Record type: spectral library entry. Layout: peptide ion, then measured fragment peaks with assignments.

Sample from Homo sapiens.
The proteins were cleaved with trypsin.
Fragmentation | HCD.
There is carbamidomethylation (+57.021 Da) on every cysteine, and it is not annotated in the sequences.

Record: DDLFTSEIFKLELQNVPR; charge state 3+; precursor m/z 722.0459
(1243.71 42.1%) [y10+]
(1096.64 39.7%) [y9+]
(968.55 92.8%) [y8+]
(967.54 16.4%) [y16++]
(911.00 84.3%) [y15++]
(902.49 15.6%) [y15-NH3++]
(901.99 12.3%) [y15-H2O++]
(855.47 65.4%) [y7+]
(837.46 100.0%) [y14++]
(828.95 10.6%) [y14-NH3++]
(819.46 10.6%)
(786.94 40.2%) [y13++]
(743.42 13.0%) [y12++]
(726.42 53.2%) [y6+]
(678.90 15.5%) [y11++]
(622.36 21.4%) [y10++]
(613.34 40.7%) [y5+]
(578.28 11.9%)
(548.83 20.7%) [y9++]
(491.21 9.6%) [b4+]
(485.28 31.5%) [y4+]
(465.20 11.7%) [int. FTSE]
(431.21 12.9%) [int. TSEI]
(371.24 13.4%) [y3+]
(344.14 80.0%) [b3+]
(330.16 13.2%) [int. SEI]
(318.13 17.4%) [int. TSE]
(316.15 22.2%) [a3+]
(300.12 13.7%) [int. TSE-H2O]
(276.17 20.7%) [int. FK]
(272.17 53.8%) [y2+]
(261.16 10.1%) [int. LF]
(249.12 11.1%) [int. FT]
(233.16 17.2%) [int. LF-CO]
(231.06 59.3%) [b2+]
(217.08 10.4%) [int. SE]
(203.07 21.7%) [a2+]
(185.06 23.9%)
(129.10 23.2%)
(120.08 28.5%) [imm. F]
Estimated confidence: 0.99